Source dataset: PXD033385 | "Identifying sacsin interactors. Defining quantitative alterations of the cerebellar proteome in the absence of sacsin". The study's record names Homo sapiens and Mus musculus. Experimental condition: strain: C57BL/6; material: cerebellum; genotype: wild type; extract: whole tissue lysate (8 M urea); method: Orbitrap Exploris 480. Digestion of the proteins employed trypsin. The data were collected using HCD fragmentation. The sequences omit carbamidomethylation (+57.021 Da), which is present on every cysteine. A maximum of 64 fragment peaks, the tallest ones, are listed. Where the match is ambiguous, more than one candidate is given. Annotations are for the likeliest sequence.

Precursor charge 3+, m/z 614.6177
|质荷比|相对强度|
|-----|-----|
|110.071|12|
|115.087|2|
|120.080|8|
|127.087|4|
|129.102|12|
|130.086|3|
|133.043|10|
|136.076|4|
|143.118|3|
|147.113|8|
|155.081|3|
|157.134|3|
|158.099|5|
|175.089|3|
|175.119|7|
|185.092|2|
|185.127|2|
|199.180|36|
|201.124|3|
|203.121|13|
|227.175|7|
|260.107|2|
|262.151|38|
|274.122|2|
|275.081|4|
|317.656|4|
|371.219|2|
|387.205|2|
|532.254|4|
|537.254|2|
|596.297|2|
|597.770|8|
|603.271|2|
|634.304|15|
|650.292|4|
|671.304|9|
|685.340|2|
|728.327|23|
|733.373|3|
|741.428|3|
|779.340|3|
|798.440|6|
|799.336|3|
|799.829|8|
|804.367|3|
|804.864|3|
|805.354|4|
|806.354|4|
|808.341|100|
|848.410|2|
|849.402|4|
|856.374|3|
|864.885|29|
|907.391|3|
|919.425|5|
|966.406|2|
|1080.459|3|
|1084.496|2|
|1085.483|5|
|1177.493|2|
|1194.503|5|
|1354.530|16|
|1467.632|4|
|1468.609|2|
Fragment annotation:
175.119  y1 +R
262.151  y2 +S
650.292  y5 +CLD
779.340  y6 +E
907.391  y7 +Q
597.770  y9^2 +MR
671.304  y10^2 +F
728.327  y11^2 +N
808.341  y12^2 +C
864.885  y13^2 +L
227.175  b2 +LL
387.205  b3 +C
799.336  y12-18^2
799.829  y12-17^2
856.374  y13-17^2
199.180  a2
274.122  LC internal
275.081  CN internal
120.080  F immonium
133.043  C(cam) immonium
Match: LLCNFMRQECLDSR (confidence 0.99)
Modified residues: only the fixed ones | Calculated monoisotopic mass: 1840.8382 Da | Neutral mass: 1840.831 Da | Stretches of unproven order: M6-R7, C10-D12